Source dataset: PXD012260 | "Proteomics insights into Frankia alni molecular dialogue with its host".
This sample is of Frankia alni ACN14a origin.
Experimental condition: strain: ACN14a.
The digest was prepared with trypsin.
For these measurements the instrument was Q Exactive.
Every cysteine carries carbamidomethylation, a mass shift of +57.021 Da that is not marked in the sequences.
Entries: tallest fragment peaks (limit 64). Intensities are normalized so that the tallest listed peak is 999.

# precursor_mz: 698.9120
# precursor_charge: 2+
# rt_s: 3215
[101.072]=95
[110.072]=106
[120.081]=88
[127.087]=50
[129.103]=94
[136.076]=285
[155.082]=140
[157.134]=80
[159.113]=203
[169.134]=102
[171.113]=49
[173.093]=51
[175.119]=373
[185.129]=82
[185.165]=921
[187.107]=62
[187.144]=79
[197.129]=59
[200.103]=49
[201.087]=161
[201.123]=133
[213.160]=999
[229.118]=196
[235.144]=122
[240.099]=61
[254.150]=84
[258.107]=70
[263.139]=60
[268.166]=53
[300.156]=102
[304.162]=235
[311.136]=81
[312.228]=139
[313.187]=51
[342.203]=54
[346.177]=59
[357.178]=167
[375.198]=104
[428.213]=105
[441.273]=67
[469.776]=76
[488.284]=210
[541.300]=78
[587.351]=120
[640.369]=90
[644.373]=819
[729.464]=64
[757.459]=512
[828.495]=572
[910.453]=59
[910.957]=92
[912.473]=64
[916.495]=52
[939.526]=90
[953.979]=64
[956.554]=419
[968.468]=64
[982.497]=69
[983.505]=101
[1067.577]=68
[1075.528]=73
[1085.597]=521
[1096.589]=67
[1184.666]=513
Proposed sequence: VIVEQAIGVLAER
Match probability: 0.99
Mass error: +0.6 ppm | Share of listed intensity explained: 76% | Protein's organism: Frankia alni
Annotated peaks: 213.160 (b2), 185.165 (a2), 644.373 (y6), 828.495 (y8), 1085.597 (y10), 1184.666 (y11), 757.459 (y7), 956.554 (y9), 175.119 (y1), 304.162 (y2), 488.284 (y4), 229.118 (VE internal), 357.178 (VEQ internal), 201.087 (AE internal), 312.228 (b3), 201.123 (VE-CO internal), 587.351 (y5), 428.213 (VEQA internal), 375.198 (y3), 101.072 (imm(Q)), 640.369 (b6), 939.526 (y9-NH3), 185.129 (AI internal), 157.134 (AI-CO internal), 469.776 (y9-H2O++), 258.107 (EQ internal), 1067.577 (y10-H2O), 441.273 (b4), 240.099 (EQ-H2O internal), 342.203 (IVE internal), 173.093 (AE-CO internal), 313.187 (QAI internal), 171.113 (IG internal), 200.103 (QA internal)